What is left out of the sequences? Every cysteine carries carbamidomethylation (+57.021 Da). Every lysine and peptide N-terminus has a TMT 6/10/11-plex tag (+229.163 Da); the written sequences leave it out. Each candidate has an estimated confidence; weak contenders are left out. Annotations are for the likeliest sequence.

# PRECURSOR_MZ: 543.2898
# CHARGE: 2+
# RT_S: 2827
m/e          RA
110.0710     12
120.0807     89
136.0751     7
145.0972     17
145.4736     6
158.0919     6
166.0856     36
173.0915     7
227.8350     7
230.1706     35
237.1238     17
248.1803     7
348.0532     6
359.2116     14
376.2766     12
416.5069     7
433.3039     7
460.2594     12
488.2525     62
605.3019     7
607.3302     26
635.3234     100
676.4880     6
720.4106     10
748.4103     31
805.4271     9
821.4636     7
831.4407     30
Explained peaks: 166.0856 is y1 +F | 237.1238 is y2 +A | 359.2116 is b1 +E | 488.2525 is b2 +E | 635.3234 is b3 +F | 748.4103 is b4 +L | 831.4407 is b5-H2O | 460.2594 is a2 | 607.3302 is a3 | 720.4106 is a4 | 145.0972 is internal TA-CO | 173.0915 is internal TA | 120.0807 is immonium F | 230.1706 is whole tag
ID: EEFLTAF
How sure: almost certain
Alternatives: nothing close
Mods: only the fixed ones; Calculated mass: 1084.5644 Da; Precursor mass error: +0.6 ppm; Intensity explained: 82%; Backbone bonds with an ion: 6 of 6; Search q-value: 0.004; Species: Homo sapiens; Neutral mass: 1084.565 Da; Termini: one end was not made by the enzyme

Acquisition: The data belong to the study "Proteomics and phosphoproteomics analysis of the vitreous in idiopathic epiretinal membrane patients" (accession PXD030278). Biological source: Homo sapiens. Sample conditions: material: vitreous humor. The peptides come from proteins digested with trypsin. Instrument and fragmentation method: Orbitrap Exploris 480, HCD.